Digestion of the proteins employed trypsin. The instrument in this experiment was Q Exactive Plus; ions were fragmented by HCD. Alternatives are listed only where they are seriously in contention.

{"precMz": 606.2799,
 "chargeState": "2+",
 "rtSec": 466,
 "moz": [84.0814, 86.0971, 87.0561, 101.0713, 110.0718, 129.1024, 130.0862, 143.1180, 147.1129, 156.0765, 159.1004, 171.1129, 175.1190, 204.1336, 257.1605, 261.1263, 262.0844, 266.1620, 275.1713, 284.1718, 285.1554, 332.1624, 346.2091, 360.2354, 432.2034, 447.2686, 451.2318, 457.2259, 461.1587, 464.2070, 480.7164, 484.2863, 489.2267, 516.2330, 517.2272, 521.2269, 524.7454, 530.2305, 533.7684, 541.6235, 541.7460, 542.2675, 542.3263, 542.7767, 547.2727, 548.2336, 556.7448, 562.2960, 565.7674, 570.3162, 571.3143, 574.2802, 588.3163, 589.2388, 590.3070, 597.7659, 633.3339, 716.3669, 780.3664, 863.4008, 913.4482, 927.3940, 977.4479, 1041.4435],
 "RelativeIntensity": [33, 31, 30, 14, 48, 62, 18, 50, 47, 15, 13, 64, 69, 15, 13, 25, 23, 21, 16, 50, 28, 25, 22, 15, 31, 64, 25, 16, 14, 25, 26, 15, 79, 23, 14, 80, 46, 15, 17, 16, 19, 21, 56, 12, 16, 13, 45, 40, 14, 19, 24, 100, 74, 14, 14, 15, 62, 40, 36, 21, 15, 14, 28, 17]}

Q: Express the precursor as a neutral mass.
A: 1210.545 Da, which is the difference m/z − 1.00728 multiplied by 2.

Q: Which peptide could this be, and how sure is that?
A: VANM(ox)M(ox)ADSGKR (confidence 0.99)

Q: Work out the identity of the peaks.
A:
  84.0814 K-17 immonium
  87.0561 N immonium
  143.1180 a2
  171.1129 b2
  175.1190 y1
  257.1605 a3
  285.1554 b3
  360.2354 y3
  432.2034 y8-64^2
  447.2686 y4
  464.2070 y8^2
  489.2267 y9-64^2
  521.2269 y9^2
  524.7454 y10-64^2
  548.2336 y10-17^2
  556.7448 y10^2
  562.2960 y5
  574.2802 precursor-64^2
  597.7659 precursor-17^2
  633.3339 y6
  716.3669 y7-64
  780.3664 y7
  863.4008 y8-64
  927.3940 y8
  977.4479 y9-64
  1041.4435 y9

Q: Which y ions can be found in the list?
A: y1, y3, y4, y5, y6, y7, y8, y9 and y10.

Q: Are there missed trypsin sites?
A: The sequence shows 1: after K10.